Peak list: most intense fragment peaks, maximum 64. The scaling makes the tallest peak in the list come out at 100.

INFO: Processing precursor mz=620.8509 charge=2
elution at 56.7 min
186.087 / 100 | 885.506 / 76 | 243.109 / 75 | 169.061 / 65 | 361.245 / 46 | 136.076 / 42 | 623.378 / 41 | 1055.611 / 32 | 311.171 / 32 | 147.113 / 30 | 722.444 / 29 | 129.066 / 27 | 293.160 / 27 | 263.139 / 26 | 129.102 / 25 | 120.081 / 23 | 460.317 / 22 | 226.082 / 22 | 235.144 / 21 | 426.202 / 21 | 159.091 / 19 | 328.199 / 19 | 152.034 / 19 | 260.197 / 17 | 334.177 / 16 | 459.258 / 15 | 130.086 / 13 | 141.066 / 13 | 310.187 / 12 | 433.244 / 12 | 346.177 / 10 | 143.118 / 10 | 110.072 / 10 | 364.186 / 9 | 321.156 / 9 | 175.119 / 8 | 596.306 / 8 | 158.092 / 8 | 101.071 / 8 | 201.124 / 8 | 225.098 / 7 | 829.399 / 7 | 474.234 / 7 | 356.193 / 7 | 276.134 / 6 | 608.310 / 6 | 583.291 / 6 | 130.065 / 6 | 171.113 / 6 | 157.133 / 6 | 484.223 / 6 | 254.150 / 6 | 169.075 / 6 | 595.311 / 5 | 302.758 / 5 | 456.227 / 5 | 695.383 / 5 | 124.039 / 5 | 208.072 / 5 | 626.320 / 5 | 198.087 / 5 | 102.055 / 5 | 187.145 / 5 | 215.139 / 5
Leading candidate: GQGIYVYVTLK, 99%
Molecular formula: C59H93N13O16
Calculated monoisotopic mass: 1239.6863 Da
Backbone bonds with an ion: 9 of 10
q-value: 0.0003
Stretches of unproven order: G1-Q2
Annotated peaks: y1 147.11; y2 260.20; y3 361.25; y4 460.32; y5 623.38; y6 722.44; y7 885.51; y9 1055.61; b2 186.09; b3 243.11; b4 356.19; y1-H2O 129.10; y1-NH3 130.09; b2-NH3 169.06; b3-H2O 225.10; b3-NH3 226.08; a2 158.09; a4 328.20; internal GI-CO 143.12; internal GI 171.11; internal TL-CO 187.15; internal VT 201.12; internal TL 215.14; internal YV-CO 235.14; internal YV 263.14; internal GIY 334.18; internal YVT-H2O 346.18; internal YVT 364.19; internal YVY 426.20; internal GIYV 433.24; imm Q 101.07; imm Y 136.08

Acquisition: The enzyme used for digestion was trypsin.